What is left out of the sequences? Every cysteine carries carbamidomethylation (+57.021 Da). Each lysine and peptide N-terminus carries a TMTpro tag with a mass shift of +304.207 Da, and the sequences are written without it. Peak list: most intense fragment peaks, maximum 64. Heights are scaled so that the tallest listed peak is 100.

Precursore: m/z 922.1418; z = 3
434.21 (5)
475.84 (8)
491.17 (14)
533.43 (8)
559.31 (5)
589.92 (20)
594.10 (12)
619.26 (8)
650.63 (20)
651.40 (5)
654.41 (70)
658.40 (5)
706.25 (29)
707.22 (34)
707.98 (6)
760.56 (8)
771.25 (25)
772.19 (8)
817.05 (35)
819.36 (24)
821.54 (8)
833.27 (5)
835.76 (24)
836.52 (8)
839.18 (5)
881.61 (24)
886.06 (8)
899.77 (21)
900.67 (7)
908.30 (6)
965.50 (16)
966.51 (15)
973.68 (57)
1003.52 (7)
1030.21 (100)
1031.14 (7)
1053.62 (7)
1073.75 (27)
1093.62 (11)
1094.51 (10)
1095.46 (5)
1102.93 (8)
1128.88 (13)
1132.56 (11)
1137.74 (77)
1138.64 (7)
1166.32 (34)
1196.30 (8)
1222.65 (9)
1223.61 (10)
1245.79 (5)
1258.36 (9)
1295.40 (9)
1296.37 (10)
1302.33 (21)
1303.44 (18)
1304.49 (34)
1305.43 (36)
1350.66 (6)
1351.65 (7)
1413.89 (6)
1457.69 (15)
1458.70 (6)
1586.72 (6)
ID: RFQTIDIEPDIEALLSQGPSCA (secure)
Mods: only the fixed ones | Mass error: -1.4 ppm | Matched intensity: 57% | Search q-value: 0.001 | Source protein: Glutathione peroxidase 1 (GPX1, P07203) | Taxon: Homo sapiens | Neutral mass: 2763.404 Da | Residues the ladder does not order: R1-I5, P9-D10, A13-L14, P19-S20, C21-A22
Fragment assignments: 434.21 = y4, 491.17 = y5, 619.26 = y6, 706.25 = y7, 819.36 = y8, 1003.52 = y10, 1132.56 = y11, 1245.79 = y12, 1457.69 = y14, 1586.72 = y15, 475.84 = b5²⁺, 533.43 = b6²⁺, 589.92 = b7²⁺, 654.41 = b8²⁺, 760.56 = b10²⁺, 817.05 = b11²⁺, 881.61 = b12²⁺, 973.68 = b14²⁺, 1030.21 = b15²⁺, 1073.75 = b16²⁺, 1137.74 = b17²⁺, 1166.32 = b18²⁺, 1258.36 = b20²⁺, 1128.88 = b17-H2O²⁺, 1458.70 = y14+i

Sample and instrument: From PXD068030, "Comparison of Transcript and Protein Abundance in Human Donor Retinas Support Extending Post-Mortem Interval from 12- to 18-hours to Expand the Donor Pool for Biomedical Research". Sample: Homo sapiens. Experimental condition: material: retina (macular punch inferior to fovea); mixed in multiplex: post-mortem interval 12 h and 18 h, 7 donors; fraction: high pH fraction 26% acetonitrile. Digestion of the proteins employed trypsin. Precursors were fragmented using CID; instrument: Orbitrap Eclipse. Fragment tolerance: 0.5 m/z.